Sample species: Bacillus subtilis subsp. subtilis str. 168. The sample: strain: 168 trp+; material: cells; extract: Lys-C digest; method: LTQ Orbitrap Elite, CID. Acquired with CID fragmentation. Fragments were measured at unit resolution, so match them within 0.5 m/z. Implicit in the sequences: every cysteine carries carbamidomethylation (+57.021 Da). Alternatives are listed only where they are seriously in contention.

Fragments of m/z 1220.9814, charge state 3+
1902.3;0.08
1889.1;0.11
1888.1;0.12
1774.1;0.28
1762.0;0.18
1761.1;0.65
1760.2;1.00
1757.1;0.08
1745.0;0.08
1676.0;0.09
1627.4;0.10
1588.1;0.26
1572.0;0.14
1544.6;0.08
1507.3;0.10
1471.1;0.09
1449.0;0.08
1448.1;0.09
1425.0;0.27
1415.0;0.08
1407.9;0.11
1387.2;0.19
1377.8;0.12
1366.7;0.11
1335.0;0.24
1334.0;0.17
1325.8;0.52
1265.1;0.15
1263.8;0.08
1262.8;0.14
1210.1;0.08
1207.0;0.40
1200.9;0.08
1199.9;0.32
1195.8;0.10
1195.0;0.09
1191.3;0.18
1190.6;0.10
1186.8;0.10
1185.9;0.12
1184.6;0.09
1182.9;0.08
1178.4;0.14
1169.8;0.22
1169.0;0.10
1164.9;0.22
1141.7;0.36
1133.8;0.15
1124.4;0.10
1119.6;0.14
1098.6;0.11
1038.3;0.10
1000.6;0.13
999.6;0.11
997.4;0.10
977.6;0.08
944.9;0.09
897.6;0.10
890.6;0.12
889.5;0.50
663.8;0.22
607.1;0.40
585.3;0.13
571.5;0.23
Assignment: [Carbamyl]-LANVARQTEDAIVYSVKPLTDAEMLPLSQVFAK
P(correct): 0.30
Next best: -
Observed mass: 3659.922 Da
Annotated peaks: 1760.2 -> y16; 1761.1 -> y16 M+1; 1325.8 -> b12; 889.5 -> y8; 607.1 -> b11++; 1141.7 -> b10; 1199.9 -> b22++; 1774.1 -> b16; 1588.1 -> b14; 571.5 -> b10++; 1164.9 -> b21++; 663.8 -> b12++; 1387.2 -> b25++; 1191.3 -> b22-H2O++; 1334.0 -> y12; 1133.8 -> y10; 1265.1 -> b23++; 1119.6 -> y20++; 1262.8 -> y11; 1888.1 -> y17; 890.6 -> y8 M+1; 1407.9 -> b13-NH3; 1889.1 -> y17 M+1; 1195.8 -> b11-NH3; 897.6 -> b8; 1169.0 -> y21++; 944.9 -> y17++; 1263.8 -> y11 M+1; 1902.3 -> b17; 1757.1 -> b16-NH3